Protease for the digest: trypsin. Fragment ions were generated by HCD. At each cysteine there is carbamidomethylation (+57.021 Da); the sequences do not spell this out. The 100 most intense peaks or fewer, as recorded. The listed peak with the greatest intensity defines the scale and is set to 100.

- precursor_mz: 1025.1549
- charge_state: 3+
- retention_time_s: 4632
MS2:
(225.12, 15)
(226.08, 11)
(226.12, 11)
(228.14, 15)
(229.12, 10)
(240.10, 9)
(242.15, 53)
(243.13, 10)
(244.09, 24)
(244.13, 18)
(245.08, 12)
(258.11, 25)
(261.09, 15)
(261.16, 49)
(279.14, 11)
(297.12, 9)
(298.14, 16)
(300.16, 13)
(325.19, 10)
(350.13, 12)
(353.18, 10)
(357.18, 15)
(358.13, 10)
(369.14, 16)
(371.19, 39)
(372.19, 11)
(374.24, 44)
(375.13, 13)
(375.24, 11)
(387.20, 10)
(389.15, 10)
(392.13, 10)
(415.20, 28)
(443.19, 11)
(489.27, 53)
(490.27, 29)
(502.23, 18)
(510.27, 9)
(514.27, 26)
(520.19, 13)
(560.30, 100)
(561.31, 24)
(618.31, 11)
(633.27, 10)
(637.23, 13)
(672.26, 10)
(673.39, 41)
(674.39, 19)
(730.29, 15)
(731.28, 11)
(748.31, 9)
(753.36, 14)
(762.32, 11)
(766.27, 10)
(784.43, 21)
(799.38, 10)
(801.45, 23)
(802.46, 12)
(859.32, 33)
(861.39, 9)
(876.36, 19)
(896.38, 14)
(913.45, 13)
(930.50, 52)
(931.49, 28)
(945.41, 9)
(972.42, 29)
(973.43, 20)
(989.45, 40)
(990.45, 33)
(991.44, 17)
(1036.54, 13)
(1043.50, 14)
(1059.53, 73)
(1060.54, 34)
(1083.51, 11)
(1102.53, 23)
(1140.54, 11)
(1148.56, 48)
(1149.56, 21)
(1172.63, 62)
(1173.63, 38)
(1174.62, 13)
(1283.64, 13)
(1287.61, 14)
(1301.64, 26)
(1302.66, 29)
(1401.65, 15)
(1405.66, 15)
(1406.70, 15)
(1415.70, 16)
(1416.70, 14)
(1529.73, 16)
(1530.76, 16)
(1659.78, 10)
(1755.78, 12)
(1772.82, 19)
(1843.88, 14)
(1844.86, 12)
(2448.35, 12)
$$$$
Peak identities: 261.16 y2, 374.24 y3, 489.27 y4, 560.30 y5, 673.39 y6, 801.45 y7, 930.50 y8, 1059.53 y9, 1172.63 y10, 1415.70 y12, 1529.73 y13, 1843.88 y16, 242.15 b2, 371.19 b3, 502.23 b4, 633.27 b5, 762.32 b6, 876.36 b7, 989.45 b8, 1102.53 b9, 1301.64 b11, 1772.82 b15, 244.13 y2-17, 784.43 y7-17, 913.45 y8-17, 225.12 b2-17, 353.18 b3-18, 859.32 b7-17, 972.42 b8-17, 1283.64 b11-18, 1755.78 b15-17, 226.08 internal-EN-18, 228.14 internal-NL, 229.12 internal-DL, 240.10 internal-QE-18, 243.13 internal-EL, 244.09 internal-EN, 258.11 internal-QE, 261.09 internal-EM, 300.16 internal-IAD, 357.18 internal-ENL, 375.13 internal-MEN, 389.15 internal-QEM, 392.13 internal-EMM, 443.19 internal-QANE, 520.19 internal-QEMM, 372.19 b3 isotope, 375.24 y3 isotope, 490.27 y4 isotope, 561.31 y5 isotope, 674.39 y6 isotope, 802.46 y7 isotope, 973.43 b8-17 isotope, 1060.54 y9 isotope, 1173.63 y10 isotope, 1416.70 y12 isotope, 1844.86 y16 isotope
Putative IDs:
#1 LQEMMENLIQANENNELEEQIADLNK | high
Mods: none; Molecular formula: C127H209N35O49S2; Calculated mass: 3072.4380 Da; Explained intensity: 68%; Bond coverage: 22 of 25; Observed mass: 3072.443 Da